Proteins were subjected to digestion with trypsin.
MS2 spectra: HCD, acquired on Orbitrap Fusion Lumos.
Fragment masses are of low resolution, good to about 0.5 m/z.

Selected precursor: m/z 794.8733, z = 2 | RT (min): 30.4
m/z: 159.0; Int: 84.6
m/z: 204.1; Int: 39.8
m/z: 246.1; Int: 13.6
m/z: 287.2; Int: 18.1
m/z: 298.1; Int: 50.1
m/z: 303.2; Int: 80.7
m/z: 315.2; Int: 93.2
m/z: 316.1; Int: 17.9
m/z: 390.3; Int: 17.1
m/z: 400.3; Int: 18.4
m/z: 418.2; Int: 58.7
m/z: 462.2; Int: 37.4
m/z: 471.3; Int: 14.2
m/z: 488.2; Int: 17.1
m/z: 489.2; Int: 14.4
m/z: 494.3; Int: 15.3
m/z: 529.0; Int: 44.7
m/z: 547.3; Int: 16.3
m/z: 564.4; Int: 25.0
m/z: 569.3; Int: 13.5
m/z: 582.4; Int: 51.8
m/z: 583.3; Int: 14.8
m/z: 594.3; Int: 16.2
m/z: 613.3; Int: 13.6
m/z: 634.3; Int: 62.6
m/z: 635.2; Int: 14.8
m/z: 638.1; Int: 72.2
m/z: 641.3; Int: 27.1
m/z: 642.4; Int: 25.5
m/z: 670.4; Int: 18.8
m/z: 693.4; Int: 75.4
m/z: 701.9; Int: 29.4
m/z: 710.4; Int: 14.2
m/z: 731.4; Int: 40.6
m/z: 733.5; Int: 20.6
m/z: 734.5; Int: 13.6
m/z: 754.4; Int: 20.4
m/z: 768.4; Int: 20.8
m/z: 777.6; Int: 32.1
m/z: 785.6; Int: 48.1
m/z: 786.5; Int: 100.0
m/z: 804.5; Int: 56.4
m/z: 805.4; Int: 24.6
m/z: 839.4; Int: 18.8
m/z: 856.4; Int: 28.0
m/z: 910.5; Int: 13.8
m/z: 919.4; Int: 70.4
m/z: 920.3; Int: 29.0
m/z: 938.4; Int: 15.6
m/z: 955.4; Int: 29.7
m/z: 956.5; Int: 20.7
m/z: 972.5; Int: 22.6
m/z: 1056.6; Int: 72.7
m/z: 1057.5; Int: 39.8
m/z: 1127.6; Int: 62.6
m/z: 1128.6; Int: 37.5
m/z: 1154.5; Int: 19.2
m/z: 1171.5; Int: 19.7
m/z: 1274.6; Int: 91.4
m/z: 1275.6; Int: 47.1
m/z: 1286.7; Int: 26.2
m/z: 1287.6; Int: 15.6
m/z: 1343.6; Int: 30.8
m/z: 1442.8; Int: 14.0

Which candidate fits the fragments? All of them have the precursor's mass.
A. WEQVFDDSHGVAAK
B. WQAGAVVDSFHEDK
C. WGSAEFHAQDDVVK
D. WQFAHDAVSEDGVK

Option D: WQFAHDAVSEDGVK.

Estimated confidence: almost certain
Assigned peaks:
* 246.1 = y2 +VK
* 303.2 = y3 +G
* 418.2 = y4 +D
* 547.3 = y5 +E
* 634.3 = y6 +S
* 733.5 = y7 +V
* 804.5 = y8 +A
* 919.4 = y9 +D
* 1056.6 = y10 +H
* 529.0 = y10(2+)
* 1127.6 = y11 +A
* 564.4 = y11(2+)
* 1274.6 = y12 +F
* 638.1 = y12(2+)
* 701.9 = y13(2+) +Q
* 315.2 = b2 +WQ
* 462.2 = b3 +F
* 670.4 = b5 +AH
* 856.4 = b7 +DA
* 955.4 = b8 +V
* 1171.5 = b10 +SE
* 1286.7 = b11 +D
* 1343.6 = b12 +G
* 1442.8 = b13 +V
* 400.3 = y4-H2O
* 298.1 = b2-NH3
* 768.4 = b6-NH3
* 839.4 = b7-NH3
* 938.4 = b8-NH3
* 1154.5 = b10-NH3
* 287.2 = a2
* 635.2 = y6+i
* 805.4 = y8+i
* 920.3 = y9+i
* 956.5 = b8+i
* 1057.5 = y10+i
* 1128.6 = y11+i
* 1275.6 = y12+i
* 1287.6 = b11+i